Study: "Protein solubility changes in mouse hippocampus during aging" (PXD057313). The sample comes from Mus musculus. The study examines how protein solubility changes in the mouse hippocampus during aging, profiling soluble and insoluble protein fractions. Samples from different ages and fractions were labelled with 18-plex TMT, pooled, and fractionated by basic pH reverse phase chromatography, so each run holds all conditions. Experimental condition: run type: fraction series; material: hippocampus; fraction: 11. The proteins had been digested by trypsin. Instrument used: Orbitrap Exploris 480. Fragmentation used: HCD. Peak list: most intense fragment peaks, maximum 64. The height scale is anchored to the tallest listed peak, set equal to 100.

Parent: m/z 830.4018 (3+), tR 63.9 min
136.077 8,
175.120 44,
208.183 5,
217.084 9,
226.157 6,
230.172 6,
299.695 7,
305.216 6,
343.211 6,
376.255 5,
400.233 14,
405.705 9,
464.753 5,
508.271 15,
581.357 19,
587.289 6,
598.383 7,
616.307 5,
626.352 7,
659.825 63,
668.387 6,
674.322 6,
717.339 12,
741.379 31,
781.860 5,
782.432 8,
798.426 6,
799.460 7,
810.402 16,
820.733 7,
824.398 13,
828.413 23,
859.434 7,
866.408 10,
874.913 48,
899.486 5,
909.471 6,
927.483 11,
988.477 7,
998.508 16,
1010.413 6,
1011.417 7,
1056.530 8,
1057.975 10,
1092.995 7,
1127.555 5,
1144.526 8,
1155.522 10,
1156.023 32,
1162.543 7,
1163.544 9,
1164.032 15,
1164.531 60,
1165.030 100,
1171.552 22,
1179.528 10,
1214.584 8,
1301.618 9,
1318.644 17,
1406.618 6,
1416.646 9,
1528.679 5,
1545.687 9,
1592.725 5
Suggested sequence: [TMTpro]-ASYDSVEDSSESENSPVARR, high, 99%
PTMs: a TMTpro tag on the N-terminus; Molecular formula: C95[13C]7H162N28[15N]2O42; Precursor error: +7.9 ppm; Cleavages seen: 14 of 19; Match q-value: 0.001; Protein's organism: Mus musculus; Stretches of unproven order: S2-Y3, S10-E11, P16-R19
Fragment assignments:
- 659.825: y12^2
- 874.913: y16^2
- 175.120: y1
- 741.379: b4
- 828.413: b5
- 1171.552: b8
- 581.357: y5-NH3
- 1318.644: y12
- 810.402: b5-H2O
- 998.508: y9-NH3
- 508.271: y9^2
- 400.233: y7^2
- 824.398: prec-H2O^3
- 717.339: y13^2
- 927.483: b6
- 1301.618: y12-NH3
- 1545.687: y14-NH3
- 1416.646: y13-NH3
- 217.084: SE internal
- 782.432: y7-NH3
- 1056.530: b7
- 1214.584: y11-NH3
- 136.077: imm(Y)
- 299.695: y5^2
- 626.352: b3
- 598.383: y5
- 799.460: y7
- 909.471: b6-H2O
- 668.387: y6-NH3
- 305.216: whole tag
- 343.211: y6^2
- 781.860: y14^2
- 376.255: b1
- 464.753: y8^2
- 616.307: y11^2
- 1127.555: y10-NH3
- 899.486: a6